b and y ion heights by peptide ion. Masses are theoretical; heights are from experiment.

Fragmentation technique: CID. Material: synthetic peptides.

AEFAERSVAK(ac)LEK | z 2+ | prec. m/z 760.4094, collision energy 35
276.155 7 y2
348.155 5 b3
389.239 17 y3
419.193 2 b4
481.241 1 b9++
486.795 7 y8++
548.235 3 b5
551.317 3 y9++
559.345 21 y4
566.293 16 b10++
586.835 6 y10++
622.835 4 b11++
630.382 20 y5
660.370 100 y11++
687.357 2 b12++
704.336 12 b6
724.891 4 y12++
729.451 7 y6
791.368 6 b7
816.483 12 y7
890.437 28 b8
961.474 44 b9
972.584 16 y8
1101.626 5 y9
1131.579 78 b10
1172.663 5 y10
1244.663 60 b11
1319.732 3 y11
1373.706 63 b12

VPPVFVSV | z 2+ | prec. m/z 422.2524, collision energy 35
197.128 1 b2
205.118 54 y2
304.187 12 y3
393.250 11 b4
451.255 11 y4
540.318 20 b5
639.386 100 b6
647.376 3 y6
726.419 47 b7

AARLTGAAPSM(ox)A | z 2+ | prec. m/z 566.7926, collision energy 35
237.090 3 y2
299.183 2 b3
324.122 2 y3
356.709 1 b8++
405.235 1 b9++
412.267 2 b4
421.175 76 y4
448.751 2 b10++
492.212 26 y5
495.755 4 y10++
513.314 26 b5
522.269 23 b11++
531.274 2 y11++
620.271 6 y7
641.373 23 b7
712.410 100 b8
721.319 2 y8
809.463 1 b9
834.403 2 y9
896.495 4 b10